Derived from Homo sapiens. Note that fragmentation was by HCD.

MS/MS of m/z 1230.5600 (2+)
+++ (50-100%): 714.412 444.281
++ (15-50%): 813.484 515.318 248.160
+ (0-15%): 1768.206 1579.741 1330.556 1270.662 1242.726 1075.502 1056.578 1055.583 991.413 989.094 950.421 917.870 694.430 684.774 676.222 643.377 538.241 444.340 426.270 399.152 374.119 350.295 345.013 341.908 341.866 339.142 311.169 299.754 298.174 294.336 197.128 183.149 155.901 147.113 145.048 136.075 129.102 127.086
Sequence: (carb)-Q(deam)EETSEEAEITNGNAVAQAPVTK - 35%; else (carb)-QEETSEEAEITNGNAVAQAPVTK as its M+1 isotope - 30%; else (carb)-QEETSEEAEITN(deam)GNAVAQAPVTK - 25%
Source protein: Gem-associated protein 5 (GEMIN5, Q8TEQ6)
Protein's organism: Homo sapiens
Precursor neutral mass: 2459.105 Da
Marked peaks (best match):
- y1-H2O, 129.102
- y1, 147.113
- internal PV, 197.128
- y2, 248.160
- internal PVT, 298.174
- y4-H2O, 426.270
- y4, 444.281
- y5, 515.318
- y6, 643.377
- y7, 714.412
- y8, 813.484
- y11, 1055.583
- y11 13C, 1056.578
- y13, 1270.662